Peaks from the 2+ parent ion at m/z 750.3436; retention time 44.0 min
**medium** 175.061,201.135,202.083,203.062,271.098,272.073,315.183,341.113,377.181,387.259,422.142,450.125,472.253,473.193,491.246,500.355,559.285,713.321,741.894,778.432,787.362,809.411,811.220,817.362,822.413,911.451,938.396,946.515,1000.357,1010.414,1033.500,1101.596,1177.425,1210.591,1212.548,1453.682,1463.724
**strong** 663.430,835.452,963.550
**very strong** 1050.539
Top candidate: DSSC[+57.0215]SQGDYLVLR (confidence 99%)
Elemental formula: C61H98N18O24S | Precursor error: +0.3 ppm | Matched intensity: 45% | Cleavages seen: 7 of 12 | Source protein: Cubilin (Cubn, Q9JLB4) | Residues: 2144-2156 | Protein's organism: Mus musculus | Measured neutral mass: 1498.673 Da
Ion assignments:
1050.539  y9
663.430  y5
835.452  y7
778.432  y6
1210.591  y10
500.355  y4
946.515  y8-NH3
450.125  b4
491.246  internal-DYLV
203.062  b2
1033.500  y9-NH3

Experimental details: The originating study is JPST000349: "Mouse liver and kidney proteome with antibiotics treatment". The sample was taken from Mus musculus. Cleavage enzyme: trypsin. Mass spectrometer used: TripleTOF 5600.